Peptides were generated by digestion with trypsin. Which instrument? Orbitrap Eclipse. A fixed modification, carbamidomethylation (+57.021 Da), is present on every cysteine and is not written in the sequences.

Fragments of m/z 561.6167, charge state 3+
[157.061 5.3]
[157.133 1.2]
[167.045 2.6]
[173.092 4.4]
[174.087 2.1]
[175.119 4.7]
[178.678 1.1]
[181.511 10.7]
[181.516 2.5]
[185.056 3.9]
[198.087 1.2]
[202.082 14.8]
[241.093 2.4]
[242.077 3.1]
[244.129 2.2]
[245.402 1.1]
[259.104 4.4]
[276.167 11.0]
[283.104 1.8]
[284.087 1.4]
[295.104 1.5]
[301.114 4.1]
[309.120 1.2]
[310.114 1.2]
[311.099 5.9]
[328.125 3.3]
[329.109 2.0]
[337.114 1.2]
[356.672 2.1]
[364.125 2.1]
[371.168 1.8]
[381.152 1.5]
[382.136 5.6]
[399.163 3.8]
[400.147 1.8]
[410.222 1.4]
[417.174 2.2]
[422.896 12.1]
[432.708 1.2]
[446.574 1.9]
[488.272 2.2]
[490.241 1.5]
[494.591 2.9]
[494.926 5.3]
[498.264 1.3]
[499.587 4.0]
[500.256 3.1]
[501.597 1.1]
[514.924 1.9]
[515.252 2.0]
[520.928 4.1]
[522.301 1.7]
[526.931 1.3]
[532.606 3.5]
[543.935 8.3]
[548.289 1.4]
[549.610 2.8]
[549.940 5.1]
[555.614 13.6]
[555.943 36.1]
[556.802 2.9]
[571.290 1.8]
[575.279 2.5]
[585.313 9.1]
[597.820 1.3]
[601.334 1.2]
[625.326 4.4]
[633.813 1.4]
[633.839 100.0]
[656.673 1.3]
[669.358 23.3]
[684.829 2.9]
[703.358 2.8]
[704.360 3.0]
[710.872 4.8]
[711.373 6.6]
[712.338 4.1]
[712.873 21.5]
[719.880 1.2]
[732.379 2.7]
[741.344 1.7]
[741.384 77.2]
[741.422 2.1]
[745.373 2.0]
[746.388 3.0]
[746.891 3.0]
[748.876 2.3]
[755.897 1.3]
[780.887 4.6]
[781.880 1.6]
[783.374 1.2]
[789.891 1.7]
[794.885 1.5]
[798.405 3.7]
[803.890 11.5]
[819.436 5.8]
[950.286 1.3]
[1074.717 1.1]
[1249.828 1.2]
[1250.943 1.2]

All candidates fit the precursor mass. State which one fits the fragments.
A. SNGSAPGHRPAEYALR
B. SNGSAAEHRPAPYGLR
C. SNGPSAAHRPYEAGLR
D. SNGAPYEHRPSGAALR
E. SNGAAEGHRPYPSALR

It's A: SNGSAPGHRPAEYALR. Matched b and y ions by option: 16 for A, 9 for B, 7 for C, 6 for D and 6 for E.

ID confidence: near certain, 99%
Explained peaks:
mz,ion
175.119,y1
522.301,y4
819.436,y7
410.222,y7^2
488.272,y8^2
556.802,y9^2
585.313,y10^2
633.839,y11^2
669.358,y12^2
712.873,y13^2
741.384,y14^2
494.591,y14^3
798.405,y15^2
532.606,y15^3
202.082,b2
259.104,b3
417.174,b5
432.708,b9^2
548.289,y9-NH3^2
625.326,y11-NH3^2
732.379,y14-H2O^2
789.891,y15-NH3^2
185.056,b2-NH3
241.093,b3-H2O
242.077,b3-NH3
328.125,b4-H2O
329.109,b4-NH3
399.163,b5-H2O
400.147,b5-NH3
174.087,a2
555.614,prec-H2O^3
555.943,prec-NH3^3